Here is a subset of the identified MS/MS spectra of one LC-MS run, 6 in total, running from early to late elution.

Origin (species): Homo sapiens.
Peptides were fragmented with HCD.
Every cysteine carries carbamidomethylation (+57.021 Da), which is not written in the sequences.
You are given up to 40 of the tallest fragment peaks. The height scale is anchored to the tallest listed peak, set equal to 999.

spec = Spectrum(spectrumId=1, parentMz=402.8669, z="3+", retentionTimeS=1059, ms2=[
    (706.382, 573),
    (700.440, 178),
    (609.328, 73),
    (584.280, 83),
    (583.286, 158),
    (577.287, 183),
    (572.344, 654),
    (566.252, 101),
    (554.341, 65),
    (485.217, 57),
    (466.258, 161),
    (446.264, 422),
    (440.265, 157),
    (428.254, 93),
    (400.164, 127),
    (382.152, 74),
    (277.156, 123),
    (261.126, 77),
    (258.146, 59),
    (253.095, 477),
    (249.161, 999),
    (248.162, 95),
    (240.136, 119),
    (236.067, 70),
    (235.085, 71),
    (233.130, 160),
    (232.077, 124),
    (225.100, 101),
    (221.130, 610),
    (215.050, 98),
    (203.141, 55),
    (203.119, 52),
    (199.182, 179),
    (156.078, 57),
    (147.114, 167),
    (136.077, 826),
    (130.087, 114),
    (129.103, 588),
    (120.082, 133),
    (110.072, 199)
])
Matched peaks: 110.072 (imm H) | 120.082 (imm F) | 129.103 (y1-H2O) | 130.087 (y1-NH3) | 136.077 (imm Y) | 147.114 (y1) | 221.130 (a2) | 248.162 (y2) | 400.164 (internal-FDH) | 428.254 (y4-H2O) | 446.264 (y4) | 609.328 (y5) | 706.382 (y6)
Interpretation: TFDHPYPTTK (confident)
PTMs: none
Matched intensity: 46%
Protein: DDB1- and CUL4-associated factor 7 (DCAF7, P61962)
Measured neutral mass: 1205.579 Da
Residues whose order the peaks leave open: T1-H4, P7-T8

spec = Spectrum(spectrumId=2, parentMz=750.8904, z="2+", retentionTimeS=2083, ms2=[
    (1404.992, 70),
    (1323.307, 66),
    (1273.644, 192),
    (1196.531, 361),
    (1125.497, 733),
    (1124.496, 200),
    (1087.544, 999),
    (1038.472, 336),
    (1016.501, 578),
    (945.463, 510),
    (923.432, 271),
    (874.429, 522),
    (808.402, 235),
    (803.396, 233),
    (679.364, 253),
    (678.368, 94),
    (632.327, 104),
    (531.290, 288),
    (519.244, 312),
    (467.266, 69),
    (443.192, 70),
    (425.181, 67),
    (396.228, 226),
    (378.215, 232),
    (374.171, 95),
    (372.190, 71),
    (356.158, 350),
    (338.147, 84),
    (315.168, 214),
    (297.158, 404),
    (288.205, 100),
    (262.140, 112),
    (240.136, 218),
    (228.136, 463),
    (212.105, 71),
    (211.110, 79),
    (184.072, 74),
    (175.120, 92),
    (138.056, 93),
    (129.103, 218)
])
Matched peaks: 211.110 (b2-NH3) | 228.136 (b2) | 262.140 (y2) | 297.158 (b3-H2O) | 315.168 (b3) | 372.190 (internal-NSVA) | 396.228 (b4-H2O) | 467.266 (b5-H2O) | 519.244 (y5) | 632.327 (y6) | 803.396 (y8) | 874.429 (y9) | 945.463 (y10) | 1016.501 (y11) | 1087.544 (y12) | 1273.644 (y14)
Interpretation: LNSVAAAANGLGAEKD (confident)
PTMs: none
Matched intensity: 52%
Protein: Zinc finger protein 703 (ZNF703, Q9H7S9)
Measured neutral mass: 1499.766 Da
Residues whose order the peaks leave open: L1-N2, N9-G10, G12-E14, K15-D16

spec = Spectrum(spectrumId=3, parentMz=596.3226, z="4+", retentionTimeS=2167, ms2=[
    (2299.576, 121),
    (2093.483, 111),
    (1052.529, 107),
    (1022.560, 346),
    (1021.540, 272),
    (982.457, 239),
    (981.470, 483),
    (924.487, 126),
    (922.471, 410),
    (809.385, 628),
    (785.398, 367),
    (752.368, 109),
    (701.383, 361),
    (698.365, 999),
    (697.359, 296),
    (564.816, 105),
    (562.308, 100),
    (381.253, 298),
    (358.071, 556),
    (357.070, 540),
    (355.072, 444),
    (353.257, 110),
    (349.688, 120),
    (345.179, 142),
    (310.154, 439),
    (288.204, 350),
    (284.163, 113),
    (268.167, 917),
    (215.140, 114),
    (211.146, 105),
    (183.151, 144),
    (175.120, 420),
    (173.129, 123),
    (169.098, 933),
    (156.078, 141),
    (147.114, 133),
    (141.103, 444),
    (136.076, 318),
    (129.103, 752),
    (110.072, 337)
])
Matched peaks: 110.072 (imm H) | 136.076 (imm Y) | 156.078 (y1) | 268.167 (internal-VAP) | 284.163 (internal-PVS) | 310.154 (y3) | 345.179 (b3) | 349.688 (y6 2+) | 562.308 (b18 3+) | 697.359 (b7) | 698.365 (y6) | 701.383 (b15 2+) | 785.398 (y7)
Interpretation: KSEPPSALVGAGHVAPVSPYKPGH (probable)
PTMs: none
Matched intensity: 35%
Protein: Zinc finger protein 703 (ZNF703, Q9H7S9)
Measured neutral mass: 2381.261 Da
Residues whose order the peaks leave open: K1-E3, P4-A7, L8-A15, P16-V17, P19-K21, P22-G23

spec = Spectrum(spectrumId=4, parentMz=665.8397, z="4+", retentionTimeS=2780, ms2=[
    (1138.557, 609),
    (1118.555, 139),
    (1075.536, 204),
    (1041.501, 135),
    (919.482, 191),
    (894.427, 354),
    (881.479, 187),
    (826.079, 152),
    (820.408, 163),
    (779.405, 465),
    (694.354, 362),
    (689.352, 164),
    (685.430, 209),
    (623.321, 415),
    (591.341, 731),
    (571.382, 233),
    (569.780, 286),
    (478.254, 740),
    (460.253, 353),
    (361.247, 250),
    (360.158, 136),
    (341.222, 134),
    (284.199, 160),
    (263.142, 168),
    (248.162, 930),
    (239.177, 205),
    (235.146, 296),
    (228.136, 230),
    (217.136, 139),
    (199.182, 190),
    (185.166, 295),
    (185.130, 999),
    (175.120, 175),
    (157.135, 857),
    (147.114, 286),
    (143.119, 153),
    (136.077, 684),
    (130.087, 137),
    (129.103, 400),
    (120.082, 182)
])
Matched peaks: 120.082 (imm F) | 129.103 (y1-H2O) | 130.087 (y1-NH3) | 136.077 (imm Y) | 147.114 (y1) | 157.135 (internal-IA-CO) | 185.130 (internal-IA) | 235.146 (internal-VY-CO) | 248.162 (y2) | 263.142 (internal-VY) | 284.199 (internal-IAV) | 360.158 (internal-PFD) | 478.254 (y4) | 569.780 (y10 2+) | 591.341 (y5) | 779.405 (y7) | 894.427 (y8) | 1041.501 (y9) | 1138.557 (y10)
Interpretation: VTSVKDAKIAVYSCPFDGMITETK (probable)
PTMs: only the fixed ones
Matched intensity: 65%
Protein: T-complex protein 1 subunit theta (CCT8, P50990)
Measured neutral mass: 2659.330 Da
Residues whose order the peaks leave open: V1-C14, G18-M19, T21-E22

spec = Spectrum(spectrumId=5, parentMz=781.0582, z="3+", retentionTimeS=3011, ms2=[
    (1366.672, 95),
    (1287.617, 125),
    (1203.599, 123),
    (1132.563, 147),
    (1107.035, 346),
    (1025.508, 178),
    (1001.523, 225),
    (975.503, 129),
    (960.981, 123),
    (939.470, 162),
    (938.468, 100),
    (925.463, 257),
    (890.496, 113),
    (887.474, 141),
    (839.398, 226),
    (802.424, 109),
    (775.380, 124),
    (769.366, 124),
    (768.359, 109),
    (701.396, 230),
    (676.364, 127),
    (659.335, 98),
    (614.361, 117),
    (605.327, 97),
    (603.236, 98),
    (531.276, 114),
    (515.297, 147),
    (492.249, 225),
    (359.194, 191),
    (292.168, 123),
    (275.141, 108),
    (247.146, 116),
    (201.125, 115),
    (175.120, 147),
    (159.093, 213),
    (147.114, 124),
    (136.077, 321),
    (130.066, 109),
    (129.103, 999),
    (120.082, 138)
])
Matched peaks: 129.103 (y1-H2O) | 136.077 (imm Y) | 147.114 (y1) | 159.093 (imm W) | 201.125 (internal-TV) | 275.141 (b2-NH3) | 292.168 (b2) | 359.194 (y3) | 492.249 (b4) | 515.297 (y4) | 614.361 (y5) | 701.396 (y6) | 775.380 (b6) | 887.474 (y7) | 925.463 (y15 2+) | 960.981 (y16 2+) | 975.503 (b8) | 1001.523 (y8) | 1025.508 (y17 2+) | 1107.035 (y18 2+) | 1132.563 (y9) | 1203.599 (y10) | 1366.672 (y11)
Interpretation: KYEAPWTVYAMNWSVRPDK (confident)
PTMs: none
Matched intensity: 69%
Protein: DDB1- and CUL4-associated factor 7 (DCAF7, P61962)
Measured neutral mass: 2340.153 Da
Residues whose order the peaks leave open: P5-W6, T7-V8, P17-D18

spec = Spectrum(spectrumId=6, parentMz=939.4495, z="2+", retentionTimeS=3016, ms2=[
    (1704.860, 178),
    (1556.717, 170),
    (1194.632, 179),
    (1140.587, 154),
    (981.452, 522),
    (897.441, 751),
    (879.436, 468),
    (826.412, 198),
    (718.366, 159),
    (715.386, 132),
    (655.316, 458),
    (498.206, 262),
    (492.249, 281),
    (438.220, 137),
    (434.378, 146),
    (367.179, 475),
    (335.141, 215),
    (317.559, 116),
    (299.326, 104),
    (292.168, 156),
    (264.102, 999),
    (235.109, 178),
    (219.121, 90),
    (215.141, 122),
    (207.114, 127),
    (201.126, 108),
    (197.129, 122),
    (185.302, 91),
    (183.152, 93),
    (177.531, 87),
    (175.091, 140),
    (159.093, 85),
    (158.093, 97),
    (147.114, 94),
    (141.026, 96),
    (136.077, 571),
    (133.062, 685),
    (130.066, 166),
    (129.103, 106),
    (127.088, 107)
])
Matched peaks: 133.062 (y1) | 136.077 (imm Y) | 159.093 (imm W) | 201.126 (internal-TV) | 207.114 (internal-YA-CO) | 215.141 (a2) | 235.109 (internal-YA) | 264.102 (y2) | 292.168 (internal-YK) | 335.141 (y3) | 492.249 (internal-KYEA) | 498.206 (y4) | 826.412 (b6) | 879.436 (b7-H2O) | 897.441 (b7) | 981.452 (y8)
Interpretation: EIYKYEAPWTVYAMN (probable)
PTMs: none
Matched intensity: 61%
Protein: DDB1- and CUL4-associated factor 7 (DCAF7, P61962)
Measured neutral mass: 1876.884 Da
Residues whose order the peaks leave open: E1-E6, P8-V11